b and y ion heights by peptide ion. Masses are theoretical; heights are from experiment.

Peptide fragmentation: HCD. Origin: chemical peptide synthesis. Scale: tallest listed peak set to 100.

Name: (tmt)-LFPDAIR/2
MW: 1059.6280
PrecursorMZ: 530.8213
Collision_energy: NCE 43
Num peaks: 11
175.119 84 y1
288.203 5 y2
343.254 56 b1
359.240 100 y3
474.267 3 y4
490.323 54 b2
571.320 15 y5
587.375 1 b3
702.402 73 b4
718.388 15 y6
773.440 23 b5

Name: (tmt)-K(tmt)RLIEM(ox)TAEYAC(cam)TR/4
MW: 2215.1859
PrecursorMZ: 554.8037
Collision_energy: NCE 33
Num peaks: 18
175.119 41 y1
276.167 12 y2
335.652 12 y5^2
366.918 24 b5^3
415.930 29 b6^3
436.197 53 y3
449.613 53 b7^3
473.292 47 b8^3
507.234 100 y4
516.306 47 b9^3
549.874 29 b5^2
623.391 24 b6^2
670.298 94 y5
673.915 35 b7^2
709.434 18 b8^2
773.955 35 b9^2
799.340 82 y6
870.377 24 y7

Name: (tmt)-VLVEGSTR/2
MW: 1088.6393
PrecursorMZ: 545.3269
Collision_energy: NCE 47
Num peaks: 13
175.119 83 y1
276.167 14 y2
329.239 95 b1
363.199 3 y3
420.220 62 y4
442.323 100 b2
541.391 53 b3
549.263 13 y5
648.331 12 y6
670.434 21 b4
727.455 18 b5
761.415 25 y7
814.487 5 b6

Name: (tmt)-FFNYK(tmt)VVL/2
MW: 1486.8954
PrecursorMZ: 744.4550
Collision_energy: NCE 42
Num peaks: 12
231.170 34 y2
377.239 100 b1
524.307 47 b2
579.839 93 b5^2
629.373 28 b6^2
638.350 87 b3
678.908 16 b7^2
687.497 29 y4
801.413 45 b4
850.560 11 y5
964.603 9 y6
1111.671 9 y7

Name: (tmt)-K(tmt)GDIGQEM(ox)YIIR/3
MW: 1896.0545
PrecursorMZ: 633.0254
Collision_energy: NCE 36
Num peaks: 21
175.119 31 y1
288.203 4 y2
294.218 4 b1^2
322.728 2 b2^2
380.242 100 b3^2
401.287 3 y3
436.784 8 b4^2
465.295 8 b5^2
529.324 19 b6^2
564.350 5 y4
593.845 31 b7^2
667.363 14 b8^2
711.386 2 y5
748.895 7 b9^2
759.477 6 b3
805.437 2 b10^2
861.979 2 b11^2
929.582 1 b5
1025.508 2 y8
1057.641 1 b6
1138.593 3 y9

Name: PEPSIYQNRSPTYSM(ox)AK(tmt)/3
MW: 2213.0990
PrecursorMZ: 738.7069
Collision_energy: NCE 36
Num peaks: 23
227.103 85 b2
297.678 5 y3^2
324.155 2 b3
341.194 2 y4^2
376.276 44 y1
411.187 5 b4
447.313 46 y2
521.776 5 y7^2
524.271 2 b5
594.348 15 y3
643.342 10 y9^2
681.380 27 y4
700.364 20 y10^2
764.393 39 y11^2
844.444 10 y5
845.925 80 y12^2
902.467 34 y13^2
945.491 7 y6
945.983 44 y14^2
994.509 100 y15^2
1042.544 10 y7
1059.030 7 y16^2
1129.576 7 y8

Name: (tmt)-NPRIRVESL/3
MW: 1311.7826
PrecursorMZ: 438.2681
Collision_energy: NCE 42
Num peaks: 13
132.102 47 y1
219.134 25 y2
299.187 47 b3^2
344.213 100 b1
355.729 10 b4^2
433.780 5 b5^2
441.266 4 b2
483.314 3 b6^2
485.296 11 y8^2
547.835 4 b7^2
603.346 19 y5
710.451 4 b4
716.430 12 y6

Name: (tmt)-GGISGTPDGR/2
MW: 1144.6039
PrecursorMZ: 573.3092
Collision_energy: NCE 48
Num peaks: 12
175.119 17 y1
232.140 100 y2
287.192 5 b1
344.213 18 b2
347.167 2 y3
444.220 6 y4
457.297 13 b3
544.329 11 b4
601.351 16 b5
689.321 3 y7
702.398 7 b6
914.478 3 b8

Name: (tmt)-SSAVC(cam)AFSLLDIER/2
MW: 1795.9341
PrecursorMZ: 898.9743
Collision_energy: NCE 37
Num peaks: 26
175.119 67 y1
304.162 8 y2
317.202 27 b1
404.234 26 b2
417.246 100 y3
475.271 51 b3
532.273 11 y4
574.340 40 b4
645.357 6 y5
734.370 30 b5
758.441 5 y6
805.408 33 b6
845.473 11 y7
952.476 19 b7
992.541 10 y8
1039.508 19 b8
1063.578 12 y9
1152.592 8 b9
1223.609 21 y10
1265.676 4 b10
1322.677 11 y11
1380.703 17 b11
1393.714 8 y12
1480.746 9 y13
1493.787 1 b12
1622.830 7 b13

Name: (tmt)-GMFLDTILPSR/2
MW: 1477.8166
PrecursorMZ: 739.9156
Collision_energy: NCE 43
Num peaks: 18
175.119 47 y1
262.151 3 y2
287.192 36 b1
359.204 44 y3
418.232 37 b2
472.288 17 y4
565.301 44 b3
585.372 9 y5
678.385 25 b4
686.420 80 y6
793.412 100 b5
801.446 11 y7
894.459 57 b6
914.531 7 y8
1007.543 13 b7
1061.599 9 y9
1120.627 6 b8
1192.639 4 y10

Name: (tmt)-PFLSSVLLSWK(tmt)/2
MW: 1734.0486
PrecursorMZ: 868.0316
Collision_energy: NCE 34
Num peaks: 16
376.276 100 y1
474.291 24 b2
562.355 32 y2
587.375 36 b3
649.387 45 y3
674.407 19 b4
761.440 26 b5
762.471 38 y4
860.508 27 b6
875.555 31 y5
973.592 29 b7
974.624 14 y6
1061.656 15 y7
1086.676 28 b8
1148.688 13 y8
1173.708 16 b9

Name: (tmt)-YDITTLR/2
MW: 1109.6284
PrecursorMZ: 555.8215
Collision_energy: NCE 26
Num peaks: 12
175.119 84 y1
288.203 5 y2
389.251 3 y3
393.234 13 b1
490.298 6 y4
508.260 100 b2
603.382 97 y5
621.345 14 b3
718.409 20 y6
722.392 24 b4
823.440 50 b5
936.524 35 b6

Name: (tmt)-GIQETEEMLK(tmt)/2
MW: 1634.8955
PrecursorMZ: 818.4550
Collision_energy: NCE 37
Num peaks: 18
287.192 69 b1
376.276 100 y1
400.276 63 b2
489.360 43 y2
528.334 51 b3
620.400 41 y3
657.377 56 b4
749.443 29 y4
758.425 24 b5
878.485 18 y5
887.467 41 b6
979.533 33 y6
1016.510 72 b7
1108.576 18 y7
1147.550 44 b8
1236.634 18 y8
1260.634 24 b9
1349.718 4 y9